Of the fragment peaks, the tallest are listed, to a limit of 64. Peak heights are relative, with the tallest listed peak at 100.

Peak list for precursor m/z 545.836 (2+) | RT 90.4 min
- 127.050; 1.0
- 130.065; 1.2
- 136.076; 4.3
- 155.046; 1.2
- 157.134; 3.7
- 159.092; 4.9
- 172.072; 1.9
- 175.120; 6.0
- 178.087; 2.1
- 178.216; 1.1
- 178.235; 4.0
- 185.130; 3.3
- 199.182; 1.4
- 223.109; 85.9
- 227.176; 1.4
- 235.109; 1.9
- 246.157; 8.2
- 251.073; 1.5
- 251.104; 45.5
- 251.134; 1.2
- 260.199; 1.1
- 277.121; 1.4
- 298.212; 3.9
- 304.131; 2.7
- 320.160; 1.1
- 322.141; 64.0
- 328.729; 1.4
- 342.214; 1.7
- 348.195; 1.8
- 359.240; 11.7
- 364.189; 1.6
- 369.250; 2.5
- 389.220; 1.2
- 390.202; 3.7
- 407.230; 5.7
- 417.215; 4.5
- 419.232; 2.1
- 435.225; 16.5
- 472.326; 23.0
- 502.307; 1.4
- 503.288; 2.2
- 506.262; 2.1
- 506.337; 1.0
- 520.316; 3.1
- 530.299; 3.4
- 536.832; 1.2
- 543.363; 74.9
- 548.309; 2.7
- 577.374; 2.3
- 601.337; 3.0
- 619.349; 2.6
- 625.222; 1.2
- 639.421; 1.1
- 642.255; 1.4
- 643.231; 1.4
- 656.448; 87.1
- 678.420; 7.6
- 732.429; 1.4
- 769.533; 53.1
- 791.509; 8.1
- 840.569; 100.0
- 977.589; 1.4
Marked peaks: 175.120 (y_1), 246.157 (y_2), 359.240 (y_3), 472.326 (y_4), 977.589 (y_8), 619.349 (b_5), 732.429 (b_6), 342.214 (y_3-17), 601.337 (b_5-18), 536.832 (prec-18^2+), 136.076 (Imm-Y)
Rank 1: LKVDYLIAR (90%)
Chemical formula: C51H87N13O13
Monoisotopic mass: 1089.6546 Da
Matched intensity: 9%
Bonds covered: 5 of 8
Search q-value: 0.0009
Protein: Rapamycin-insensitive companion of mTOR (Rictor, Q6QI06)
Residues: 123-131
Taxon: Mus musculus
Neutral mass: 1089.657 Da
Residues whose order the peaks leave open: K2-Y5
Further peaks fit a co-eluting peptide: GNSEGNTWLTAFVLK/3 at m/z 546.28, with 172.072 (b_2), 260.199 (y_2), 506.337 (y_4), 577.374 (y_5), 678.420 (y_6), 791.509 (y_7)

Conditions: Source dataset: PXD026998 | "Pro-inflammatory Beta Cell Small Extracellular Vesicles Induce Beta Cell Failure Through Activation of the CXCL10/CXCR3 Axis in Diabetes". In terms of species, the sample is from Mus musculus. Sample conditions: strain: MIN6; material: small extracellular vesicles from beta cells. Digested with trypsin. Mass spectrometer: Orbitrap Fusion Lumos. Fragmentation method: HCD.